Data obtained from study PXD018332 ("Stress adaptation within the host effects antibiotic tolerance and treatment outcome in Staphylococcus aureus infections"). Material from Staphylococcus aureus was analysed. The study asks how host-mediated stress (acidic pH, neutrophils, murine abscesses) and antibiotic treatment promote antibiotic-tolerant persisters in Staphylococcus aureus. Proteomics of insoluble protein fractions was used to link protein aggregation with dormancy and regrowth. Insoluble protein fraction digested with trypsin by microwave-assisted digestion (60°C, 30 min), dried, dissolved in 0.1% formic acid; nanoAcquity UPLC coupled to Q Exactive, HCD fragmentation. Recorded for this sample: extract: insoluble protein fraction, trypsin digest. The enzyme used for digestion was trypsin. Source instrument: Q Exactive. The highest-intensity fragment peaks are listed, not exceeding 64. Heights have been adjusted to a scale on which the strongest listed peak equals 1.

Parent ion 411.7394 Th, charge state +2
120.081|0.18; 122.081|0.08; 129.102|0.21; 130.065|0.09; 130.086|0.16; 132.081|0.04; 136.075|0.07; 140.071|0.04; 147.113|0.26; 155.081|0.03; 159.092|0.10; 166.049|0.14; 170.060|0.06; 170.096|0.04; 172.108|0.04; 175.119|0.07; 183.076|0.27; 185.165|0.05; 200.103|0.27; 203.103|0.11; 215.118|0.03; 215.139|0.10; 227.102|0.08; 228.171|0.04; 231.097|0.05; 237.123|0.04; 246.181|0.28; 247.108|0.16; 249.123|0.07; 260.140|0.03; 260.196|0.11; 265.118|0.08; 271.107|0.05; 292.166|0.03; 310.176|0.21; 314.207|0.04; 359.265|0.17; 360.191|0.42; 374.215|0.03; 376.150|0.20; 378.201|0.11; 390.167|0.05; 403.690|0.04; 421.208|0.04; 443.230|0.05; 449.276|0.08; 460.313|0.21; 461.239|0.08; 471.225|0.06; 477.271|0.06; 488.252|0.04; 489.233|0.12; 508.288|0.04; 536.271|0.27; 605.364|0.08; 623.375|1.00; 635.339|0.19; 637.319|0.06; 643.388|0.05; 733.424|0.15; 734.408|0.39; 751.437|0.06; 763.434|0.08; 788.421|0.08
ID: AQYTLVK
Match confidence: 0.99
Next best: none
PTMs: none; Monoisotopic mass: 821.4647 Da; Precursor mass error: -0.6 ppm; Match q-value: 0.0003; Protein: ATP-dependent DNA helicase PcrA (pcrA, P64318); Observed mass: 821.464 Da
Marked peaks:
mz,ion
129.102,y1-H2O
130.086,y1-NH3
136.075,immonium Y
147.113,y1
172.108,a2
183.076,b2-NH3
200.103,b2
215.139,int(TL)
228.171,y2-H2O
237.123,int(YT-CO)
246.181,y2
247.108,int(YT-H2O)
265.118,int(YT)
314.207,int(TLV)
359.265,y3
360.191,int(YTL-H2O)
378.201,int(YTL)
460.313,y4
477.271,int(YTLV)
605.364,y5-H2O
623.375,y5
733.424,y6-H2O
734.408,y6-NH3
751.437,y6